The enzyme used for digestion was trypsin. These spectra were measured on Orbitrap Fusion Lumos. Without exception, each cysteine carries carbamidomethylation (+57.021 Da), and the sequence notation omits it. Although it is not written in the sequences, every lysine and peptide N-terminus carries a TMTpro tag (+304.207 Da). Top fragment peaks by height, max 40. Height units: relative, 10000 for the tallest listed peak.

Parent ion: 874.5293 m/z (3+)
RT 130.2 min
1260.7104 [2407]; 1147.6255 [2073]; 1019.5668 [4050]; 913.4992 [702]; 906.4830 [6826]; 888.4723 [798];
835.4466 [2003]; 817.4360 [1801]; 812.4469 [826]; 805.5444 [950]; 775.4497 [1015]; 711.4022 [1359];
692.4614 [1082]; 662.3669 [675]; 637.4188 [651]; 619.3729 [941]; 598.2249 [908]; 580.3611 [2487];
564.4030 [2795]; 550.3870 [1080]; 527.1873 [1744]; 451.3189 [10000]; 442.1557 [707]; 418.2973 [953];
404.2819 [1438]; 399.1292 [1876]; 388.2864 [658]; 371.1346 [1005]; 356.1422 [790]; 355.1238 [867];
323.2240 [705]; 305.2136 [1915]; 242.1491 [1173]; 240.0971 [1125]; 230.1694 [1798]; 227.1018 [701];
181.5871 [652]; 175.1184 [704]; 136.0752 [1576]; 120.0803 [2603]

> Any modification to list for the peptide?
None.

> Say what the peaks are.
m/z 451.32: y1
m/z 564.40: y2
m/z 692.46: y3
m/z 805.54: y4
m/z 404.28: b1
m/z 619.37: b3
m/z 835.45: b5
m/z 906.48: b6
m/z 1019.57: b7
m/z 1147.63: b8
m/z 1260.71: b9
m/z 817.44: b5-H2O
m/z 888.47: b6-H2O
m/z 242.15: int. LQ
m/z 305.21: cleaved tag

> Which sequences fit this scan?
VSQSEALQILTAASILQIK - almost certain, 99%

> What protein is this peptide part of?
Zinc finger and BTB domain-containing protein 20 (Zbtb20, Q8K0L9), residues 165 to 183.

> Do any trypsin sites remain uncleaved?
Missed cleavages: none.

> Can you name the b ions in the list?
b1, b3, b5, b6, b7, b8 and b9.